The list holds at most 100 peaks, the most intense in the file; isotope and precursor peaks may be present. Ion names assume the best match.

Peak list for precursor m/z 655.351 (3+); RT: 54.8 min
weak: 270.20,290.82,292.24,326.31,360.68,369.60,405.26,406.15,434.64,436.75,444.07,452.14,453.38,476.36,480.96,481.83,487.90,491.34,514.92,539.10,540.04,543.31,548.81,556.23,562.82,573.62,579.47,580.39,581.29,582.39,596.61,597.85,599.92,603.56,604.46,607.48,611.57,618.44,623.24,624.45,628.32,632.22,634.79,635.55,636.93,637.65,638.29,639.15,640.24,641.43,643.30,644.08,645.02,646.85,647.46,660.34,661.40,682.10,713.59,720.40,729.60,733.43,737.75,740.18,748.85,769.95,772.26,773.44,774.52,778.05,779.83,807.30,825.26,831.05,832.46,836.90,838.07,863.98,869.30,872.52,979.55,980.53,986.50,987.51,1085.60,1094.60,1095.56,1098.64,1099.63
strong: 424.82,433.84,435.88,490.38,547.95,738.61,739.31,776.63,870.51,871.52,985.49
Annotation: [(547.95, "b10 2+"), (870.51, "y7"), (490.38, "b9 2+ or y3"), (871.52, "y7 13C"), (433.84, "b8 2+"), (435.88, "y7 2+ or b12 3+"), (985.49, "y8"), (424.82, "b8-H2O 2+"), (986.50, "y8 13C"), (596.61, "b11 2+"), (773.44, "y6"), (1094.60, "b10"), (1095.56, "b10 13C"), (1098.64, "y9"), (580.39, "b5"), (1099.63, "y9 13C"), (774.52, "y6 13C"), (660.34, "y5"), (979.55, "b9"), (720.40, "b7-H2O"), (581.29, "b5 13C")]
Proposed peptide: TRGHQASQLDPLGLWER
ID confidence: very strong, 99%
Calculated monoisotopic mass: 1963.0024 Da
Matched intensity: 46%
Bond coverage: 6 of 16
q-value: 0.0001
Order taken from the database: T1-Q5, A6-Q8, G13-R17

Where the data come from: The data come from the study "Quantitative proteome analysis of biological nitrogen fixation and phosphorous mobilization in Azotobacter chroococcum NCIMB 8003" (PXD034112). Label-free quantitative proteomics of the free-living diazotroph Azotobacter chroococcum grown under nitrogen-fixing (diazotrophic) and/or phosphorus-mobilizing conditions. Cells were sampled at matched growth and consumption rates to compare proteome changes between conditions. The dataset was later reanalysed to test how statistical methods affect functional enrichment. Sample details: organism: Azotobacter chroococcum; strain: NCIMB 8003; material: cells. Proteins were subjected to digestion with trypsin. Note that the data were acquired on Orbitrap Fusion with CID fragmentation. Fragment m/z values are accurate only to about 0.5.